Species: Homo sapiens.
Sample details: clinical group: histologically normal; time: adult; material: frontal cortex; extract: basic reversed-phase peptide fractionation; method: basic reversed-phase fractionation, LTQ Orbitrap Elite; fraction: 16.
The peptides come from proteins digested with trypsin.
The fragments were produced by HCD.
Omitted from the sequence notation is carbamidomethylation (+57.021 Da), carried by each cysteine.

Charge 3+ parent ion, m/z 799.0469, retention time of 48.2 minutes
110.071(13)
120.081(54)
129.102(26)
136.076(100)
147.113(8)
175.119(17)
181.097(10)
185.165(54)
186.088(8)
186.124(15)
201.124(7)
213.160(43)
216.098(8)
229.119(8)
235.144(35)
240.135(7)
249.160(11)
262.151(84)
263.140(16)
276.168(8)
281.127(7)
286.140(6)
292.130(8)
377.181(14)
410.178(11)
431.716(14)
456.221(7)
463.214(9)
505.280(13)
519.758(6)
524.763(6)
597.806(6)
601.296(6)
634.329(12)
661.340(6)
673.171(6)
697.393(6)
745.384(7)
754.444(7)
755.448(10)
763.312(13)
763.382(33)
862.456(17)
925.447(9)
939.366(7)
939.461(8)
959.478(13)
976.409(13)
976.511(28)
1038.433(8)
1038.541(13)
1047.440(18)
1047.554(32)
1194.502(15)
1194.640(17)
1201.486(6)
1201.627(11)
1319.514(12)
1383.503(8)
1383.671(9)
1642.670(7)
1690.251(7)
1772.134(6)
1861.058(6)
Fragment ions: y1 at 175.119; y2 at 262.151; y3 at 377.181; y4 at 505.280; y5 at 634.329; y7^2+ at 431.716; y10^2+ at 597.806; b2 at 263.140; b3 at 410.178; b8^2+ at 463.214; b9^2+ at 519.758; b10^2+ at 601.296; a2 at 235.144; int GDL at 286.140; immonium F at 120.081; immonium Y at 136.076
Call: VYM(ox)SQKGDLYFANVEEKDSR (90%)
Formula: C104H159N27O36S
Matched intensity: 40%
Organism: Homo sapiens
Precursor neutral mass: 2394.119 Da
Order not fixed by the main ion series: V1-Y2, S4-D8, F11-N13, V14-E15